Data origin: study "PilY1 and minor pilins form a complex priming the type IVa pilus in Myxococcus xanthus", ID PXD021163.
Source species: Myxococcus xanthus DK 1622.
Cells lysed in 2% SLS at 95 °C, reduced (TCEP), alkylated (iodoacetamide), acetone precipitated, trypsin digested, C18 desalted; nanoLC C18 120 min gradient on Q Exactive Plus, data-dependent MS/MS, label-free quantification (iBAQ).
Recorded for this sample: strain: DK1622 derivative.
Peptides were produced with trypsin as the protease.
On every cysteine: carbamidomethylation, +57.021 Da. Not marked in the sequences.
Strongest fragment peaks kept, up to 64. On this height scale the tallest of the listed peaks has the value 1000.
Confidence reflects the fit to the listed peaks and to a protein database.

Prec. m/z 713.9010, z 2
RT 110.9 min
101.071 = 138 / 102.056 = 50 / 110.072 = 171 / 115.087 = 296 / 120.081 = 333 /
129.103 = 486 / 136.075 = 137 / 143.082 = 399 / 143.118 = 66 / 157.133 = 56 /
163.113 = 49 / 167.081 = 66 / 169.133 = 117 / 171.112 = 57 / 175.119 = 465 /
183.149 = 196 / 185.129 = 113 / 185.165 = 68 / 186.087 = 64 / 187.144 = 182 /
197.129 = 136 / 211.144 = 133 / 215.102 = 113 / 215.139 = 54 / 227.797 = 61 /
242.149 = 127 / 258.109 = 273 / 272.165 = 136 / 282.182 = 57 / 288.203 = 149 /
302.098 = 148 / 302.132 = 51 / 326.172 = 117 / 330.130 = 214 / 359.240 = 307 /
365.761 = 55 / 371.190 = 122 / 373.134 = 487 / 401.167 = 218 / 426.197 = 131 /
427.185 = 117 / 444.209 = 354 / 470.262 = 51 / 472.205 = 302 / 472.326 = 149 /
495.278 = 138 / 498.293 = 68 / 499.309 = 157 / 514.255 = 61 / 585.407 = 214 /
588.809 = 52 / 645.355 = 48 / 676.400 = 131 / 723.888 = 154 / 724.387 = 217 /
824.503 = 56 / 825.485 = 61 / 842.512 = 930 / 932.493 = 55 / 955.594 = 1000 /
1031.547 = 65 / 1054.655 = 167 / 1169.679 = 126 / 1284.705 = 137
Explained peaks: 101.071 imm. Q, 102.056 imm. E, 115.087 a2, 143.082 b2, 157.133 internal-LA-CO, 175.119 y1, 185.129 internal-LA, 215.102 internal-DV, 242.149 internal-IQ, 258.109 b3, 288.203 y2, 302.098 internal-ADD, 330.130 internal-DDV, 359.240 y3, 371.190 internal-IQE, 373.134 b4, 401.167 internal-ADDV, 444.209 a5, 470.262 internal-VIQE, 472.205 b5, 472.326 y4, 585.407 y5, 824.503 y7-H2O, 825.485 y7-NH3, 842.512 y7, 955.594 y8, 1054.655 y9, 1169.679 y10, 1284.705 y11
First choice: AADDVIQELLALR
Assignment confidence: 99%
Modifications: none; Calculated mass: 1425.7827 Da; Share of listed intensity explained: 63%; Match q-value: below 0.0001; Protein: TldD/PmbA family protein (MXAN_2690, Q1D8W6); Location: 297-309; Observed mass: 1425.787 Da; Residues whose order the peaks leave open: Q7-E8